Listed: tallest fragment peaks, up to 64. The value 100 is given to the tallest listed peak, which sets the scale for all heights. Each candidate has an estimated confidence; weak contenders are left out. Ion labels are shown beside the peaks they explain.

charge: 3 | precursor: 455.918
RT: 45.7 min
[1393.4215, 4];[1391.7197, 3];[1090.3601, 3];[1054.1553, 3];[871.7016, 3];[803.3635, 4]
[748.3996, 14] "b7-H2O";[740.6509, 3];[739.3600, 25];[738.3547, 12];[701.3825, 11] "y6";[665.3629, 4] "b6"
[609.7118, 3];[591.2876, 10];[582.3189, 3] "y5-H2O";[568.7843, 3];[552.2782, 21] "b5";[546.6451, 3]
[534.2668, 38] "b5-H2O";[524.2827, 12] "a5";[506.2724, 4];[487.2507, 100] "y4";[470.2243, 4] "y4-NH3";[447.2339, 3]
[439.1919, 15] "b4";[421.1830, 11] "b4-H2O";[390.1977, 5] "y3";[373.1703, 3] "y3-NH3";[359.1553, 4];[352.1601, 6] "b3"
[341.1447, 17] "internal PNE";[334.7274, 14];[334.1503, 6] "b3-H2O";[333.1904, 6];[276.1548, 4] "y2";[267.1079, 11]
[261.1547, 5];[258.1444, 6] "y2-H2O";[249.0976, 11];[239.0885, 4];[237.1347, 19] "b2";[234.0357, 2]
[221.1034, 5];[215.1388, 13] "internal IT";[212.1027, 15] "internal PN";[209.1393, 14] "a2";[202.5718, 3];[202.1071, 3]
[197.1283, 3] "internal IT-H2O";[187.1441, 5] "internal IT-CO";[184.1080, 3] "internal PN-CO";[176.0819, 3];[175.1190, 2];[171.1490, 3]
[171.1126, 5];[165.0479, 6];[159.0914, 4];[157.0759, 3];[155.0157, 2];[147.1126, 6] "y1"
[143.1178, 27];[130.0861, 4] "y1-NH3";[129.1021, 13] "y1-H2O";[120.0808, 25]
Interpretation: HVDSLITIPNEK (confidence 0.99)
Modified residues: none
Molecular formula: C60H100N16O20
Monoisotopic mass: 1364.7300 Da
Bond coverage: 9 of 11
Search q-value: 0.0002
Species: Candidatus Thiodictyon
Precursor neutral mass: 1364.732 Da
Order not fixed by the main ion series: H1-V2, T7-I8
Looks chimeric with: AVFGSWGGK/2 at m/z 454.73, with b2 (171.1126); y3 (261.1547); y4 (447.2339); y6 (591.2876); y7 (738.3547)

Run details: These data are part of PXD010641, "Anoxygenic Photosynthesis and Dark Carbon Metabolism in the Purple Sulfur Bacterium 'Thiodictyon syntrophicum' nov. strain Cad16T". The sample was taken from Candidatus Thiodictyon syntrophicum str. Cad16. Conditions of this sample: strain: Cad16T; genome: GCA_002813775.1; material: cells from in situ dialysis bag culture; medium: autotrophic Pfennig's medium II; setting: Lake Cadagno chemocline, in situ. Protein cleavage by trypsin. Instrument used: Q Exactive. Fragmentation used: HCD.